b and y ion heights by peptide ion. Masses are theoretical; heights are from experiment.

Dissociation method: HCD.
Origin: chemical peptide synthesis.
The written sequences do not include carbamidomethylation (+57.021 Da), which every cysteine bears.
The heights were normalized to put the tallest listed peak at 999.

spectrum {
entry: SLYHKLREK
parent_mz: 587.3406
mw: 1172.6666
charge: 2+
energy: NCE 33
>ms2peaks
147.113 [84] y(1)
201.123 [262] b(2)
364.187 [34] b(3)
405.751 [757] y(6)(2+)
432.257 [118] y(3)
449.767 [72] b(7)(2+)
487.283 [719] y(7)(2+)
501.246 [134] b(4)
514.288 [54] b(8)(2+)
543.825 [89] y(8)(2+)
545.341 [715] y(4)
629.341 [86] b(5)
673.436 [999] y(5)
742.425 [50] b(6)
810.494 [765] y(6)
898.526 [43] b(7)
973.558 [486] y(7)
}

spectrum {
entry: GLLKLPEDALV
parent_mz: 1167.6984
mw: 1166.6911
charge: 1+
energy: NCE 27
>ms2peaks
284.197 [177] b(3)
412.292 [207] b(4)
525.376 [999] b(5)
643.330 [540] y(6)
756.414 [222] y(7)
866.498 [148] b(8)
884.509 [99] y(8)
937.535 [283] b(9)
1050.619 [377] b(10)
}

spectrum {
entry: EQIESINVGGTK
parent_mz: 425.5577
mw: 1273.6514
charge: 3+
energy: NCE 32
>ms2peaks
147.113 [999] y(1)
248.160 [192] y(2)
258.108 [833] b(2)
362.203 [603] y(4)
371.193 [343] b(3)
500.235 [217] b(4)
575.315 [226] y(6)
587.267 [455] b(5)
}